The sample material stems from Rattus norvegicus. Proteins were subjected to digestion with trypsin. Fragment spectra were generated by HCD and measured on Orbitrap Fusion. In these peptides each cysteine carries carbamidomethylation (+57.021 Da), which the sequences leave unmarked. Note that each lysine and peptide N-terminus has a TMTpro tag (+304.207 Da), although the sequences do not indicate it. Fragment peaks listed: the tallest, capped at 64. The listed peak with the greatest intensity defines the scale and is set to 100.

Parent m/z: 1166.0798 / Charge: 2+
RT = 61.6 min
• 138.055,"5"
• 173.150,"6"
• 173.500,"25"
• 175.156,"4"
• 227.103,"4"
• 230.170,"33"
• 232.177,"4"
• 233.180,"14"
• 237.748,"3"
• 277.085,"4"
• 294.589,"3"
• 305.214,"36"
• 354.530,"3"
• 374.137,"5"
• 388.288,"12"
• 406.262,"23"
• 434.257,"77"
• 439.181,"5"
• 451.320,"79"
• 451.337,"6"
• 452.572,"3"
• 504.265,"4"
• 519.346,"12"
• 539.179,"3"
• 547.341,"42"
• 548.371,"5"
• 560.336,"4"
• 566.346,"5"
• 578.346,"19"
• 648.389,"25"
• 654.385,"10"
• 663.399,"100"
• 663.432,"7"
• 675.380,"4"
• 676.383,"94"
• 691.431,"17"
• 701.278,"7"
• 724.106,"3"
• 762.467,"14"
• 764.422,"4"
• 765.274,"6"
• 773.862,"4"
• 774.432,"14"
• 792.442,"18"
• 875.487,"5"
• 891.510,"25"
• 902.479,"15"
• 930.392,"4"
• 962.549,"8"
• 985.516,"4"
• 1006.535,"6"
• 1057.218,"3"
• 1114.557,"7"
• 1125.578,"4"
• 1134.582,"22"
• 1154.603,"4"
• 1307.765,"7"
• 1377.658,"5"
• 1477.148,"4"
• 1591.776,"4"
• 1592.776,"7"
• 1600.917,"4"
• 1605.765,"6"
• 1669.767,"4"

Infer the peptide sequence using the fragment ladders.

Neutral precursor mass: 2330.145 Da, from m/z 1166.0798 at charge 2+.

y ladder as read from the C-terminus, with water plus a proton (19.018) as the base:
y1 451.320: +432.302 = K(+304.21)
y2 566.346: +115.026 = D
y3 663.399: +97.053 = P
y4 792.442: +129.043 = E
y5 891.510: +99.068 = V
y6 1006.535: +115.025 = D
From the final y ion to the whole peptide (MH+): 1324.62 = a gap of unknown composition

Take a proton (1.007) as the start and read the b series from the N-terminus:
b1 434.257: +433.250 = E with the terminal +304.21
b2 547.341: +113.084 = L/I
b3 676.383: +129.042 = E
b5 902.479: +226.096 = a gap that could be E + P

Between the cleavages of b 902.479 and y 1006.535, by the precursor mass: 423.15 = a gap of unknown composition

These singly charged ions give only part of the sequence: ELE<gap 226.096><gap 423.15>DVEPDK. L stands for leucine or isoleucine, which have the same mass.

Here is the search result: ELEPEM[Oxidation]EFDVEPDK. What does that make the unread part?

226.096: PE, 226.095 by calculation
423.15: M[Oxidation]EF, 423.146 by calculation
The whole peptide comes to 2330.148 Da, against 2330.145 measured.

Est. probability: 99%
Fragment assignments: y(3) 663.399 | b(3) 676.383 | y(1) 451.320 | b(1) 434.257 | b(2) 547.341 | cleaved tag 305.214 | a(3) 648.389 | y(5) 891.510 | a(1) 406.262 | y(4) 792.442 | b(5) 902.479 | y(4)-H2O 774.432 | a(2) 519.346 | b(7)-CH4SO 1114.557 | y(11)-CH4SO M+1 1592.776 | y(6) 1006.535 | PEM[Oxidation]EFD internal 765.274 | y(2) 566.346 | PEM[Oxidation] internal 374.137 | EM[Oxidation] internal 277.085 | y(11)-CH4SO 1591.776 | b(6)-CH4SO 985.516 | EP internal 227.103 | M[Oxidation]EFD internal 539.179